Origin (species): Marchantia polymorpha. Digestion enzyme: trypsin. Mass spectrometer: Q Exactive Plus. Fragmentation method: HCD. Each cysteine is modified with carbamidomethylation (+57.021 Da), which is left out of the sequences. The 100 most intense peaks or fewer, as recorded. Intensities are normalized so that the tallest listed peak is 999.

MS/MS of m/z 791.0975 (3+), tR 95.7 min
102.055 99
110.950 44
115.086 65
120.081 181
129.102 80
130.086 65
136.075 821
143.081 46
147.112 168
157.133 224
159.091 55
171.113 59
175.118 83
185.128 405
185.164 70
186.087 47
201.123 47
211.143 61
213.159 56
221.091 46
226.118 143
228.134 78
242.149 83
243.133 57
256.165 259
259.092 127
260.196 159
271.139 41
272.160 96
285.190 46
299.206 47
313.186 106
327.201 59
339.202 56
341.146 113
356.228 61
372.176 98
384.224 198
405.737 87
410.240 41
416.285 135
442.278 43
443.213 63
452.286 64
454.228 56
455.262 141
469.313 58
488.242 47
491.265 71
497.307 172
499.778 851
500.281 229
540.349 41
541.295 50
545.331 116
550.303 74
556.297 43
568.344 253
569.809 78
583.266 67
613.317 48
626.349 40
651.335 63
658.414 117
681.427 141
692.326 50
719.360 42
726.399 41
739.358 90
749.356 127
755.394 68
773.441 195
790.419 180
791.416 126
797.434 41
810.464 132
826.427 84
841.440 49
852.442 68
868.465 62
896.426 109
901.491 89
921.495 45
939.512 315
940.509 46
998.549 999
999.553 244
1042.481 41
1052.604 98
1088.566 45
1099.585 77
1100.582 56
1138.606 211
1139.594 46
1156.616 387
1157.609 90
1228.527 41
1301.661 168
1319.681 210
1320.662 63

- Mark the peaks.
  147.112 -> y1, 260.196 -> y2, 416.285 -> y4, 545.331 -> y5, 658.414 -> y6, 773.441 -> y7, 901.491 -> y8, 998.549 -> y9, 499.778 -> y9++, 550.303 -> y10++, 1156.616 -> y11, 1319.681 -> y12, 185.128 -> b2, 256.165 -> b3, 327.201 -> b4, 384.224 -> b5, 497.307 -> b6, 568.344 -> b7, 681.427 -> b8, 810.464 -> b9, 939.512 -> b10, 1052.604 -> b11, 129.102 -> y1-H2O, 130.086 -> y1-NH3, 491.265 -> y9-NH3++, 541.295 -> y10-H2O++, 1138.606 -> y11-H2O, 1139.594 -> y11-NH3, 569.809 -> y11-H2O++, 1301.661 -> y12-H2O, 651.335 -> y12-H2O++, 921.495 -> b10-H2O, 157.133 -> a2, 299.206 -> a4, 356.228 -> a5, 469.313 -> a6, 540.349 -> a7, 115.086 -> AA-CO internal, 143.081 -> AA internal, 171.113 -> GL internal, 185.164 -> VI-CO internal, 213.159 -> VI internal, 221.091 -> YG internal, 226.118 -> PQ internal, 242.149 -> AGL internal, 243.133 -> IE internal, 259.092 -> EE internal, 271.139 -> AAAG internal, 313.186 -> AAGL internal, 341.146 -> PQD internal, 372.176 -> IEE internal, 443.213 -> AIEE internal, 454.228 -> PQDI internal, 102.055 -> immonium E, 136.075 -> immonium Y, 500.281 -> y9++ isotope, 940.509 -> b10 isotope, 999.553 -> y9 isotope

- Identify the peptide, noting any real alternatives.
  IAAAGLAIEELYGTPQDIEGVIK
Estimated probability: 99%
Next best: none close

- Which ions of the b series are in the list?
  b2, b3, b4, b5, b6, b7, b8, b9, b10 and b11.

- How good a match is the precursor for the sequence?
  The error is +1.0 ppm, given a calculated m/z of 791.0967.

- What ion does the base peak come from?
  The ion y9 gives the peak at m/z 998.549; it corresponds to the last 9 residues (PQDIEGVIK), charge 1+.